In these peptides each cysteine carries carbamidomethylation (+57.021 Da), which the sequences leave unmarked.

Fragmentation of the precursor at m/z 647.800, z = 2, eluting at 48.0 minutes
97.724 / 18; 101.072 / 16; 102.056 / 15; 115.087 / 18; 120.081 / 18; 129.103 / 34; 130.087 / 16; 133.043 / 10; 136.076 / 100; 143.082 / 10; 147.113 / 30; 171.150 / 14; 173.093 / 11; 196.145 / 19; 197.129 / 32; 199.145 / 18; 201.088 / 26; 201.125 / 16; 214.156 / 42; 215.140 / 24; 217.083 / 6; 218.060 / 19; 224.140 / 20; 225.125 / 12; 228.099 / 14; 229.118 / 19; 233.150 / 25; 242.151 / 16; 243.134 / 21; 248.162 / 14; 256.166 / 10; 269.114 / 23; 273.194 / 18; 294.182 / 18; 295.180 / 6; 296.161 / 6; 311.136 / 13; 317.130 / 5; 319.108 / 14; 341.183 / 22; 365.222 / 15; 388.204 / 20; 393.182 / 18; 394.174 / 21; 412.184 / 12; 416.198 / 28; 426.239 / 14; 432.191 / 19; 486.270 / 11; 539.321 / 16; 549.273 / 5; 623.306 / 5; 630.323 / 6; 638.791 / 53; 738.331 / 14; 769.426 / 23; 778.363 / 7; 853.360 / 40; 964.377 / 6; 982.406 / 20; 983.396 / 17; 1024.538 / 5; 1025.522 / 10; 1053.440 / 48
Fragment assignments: 147.113 y1 | 294.182 y2 | 365.222 y3 | 623.306 y5 | 738.331 y6 | 853.360 y7 | 982.406 y8 | 1053.440 y9 | 242.151 b2 | 129.103 y1-H2O | 130.087 y1-NH3 | 224.140 b2-H2O | 225.125 b2-NH3 | 295.180 b3-H2O | 296.161 b3-NH3 | 983.396 b9-H2O | 101.072 a1 | 214.156 a2 | 638.791 precursor-H2O++ | 102.056 Imm-E | 120.081 Imm-F
Rank 1: QLAEDDEEAFK (firm)
Modifications: none; Backbone bonds with an ion: 8 of 10; Protein match: Large ribosomal subunit protein uL18 (NEMVEDRAFT_v1g236834, A7S1I9); Species: Nematostella vectensis; Order not fixed by the main ion series: Q1-L2

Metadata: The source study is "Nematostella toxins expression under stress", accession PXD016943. The sample is from Nematostella vectensis. Conditions of this sample: material: whole polyps (3 females pooled); strain: North Carolina population; treatment: control (20 °C, normal conditions). Digestion enzyme: trypsin. The instrument was Q Exactive, and the fragmentation method was HCD.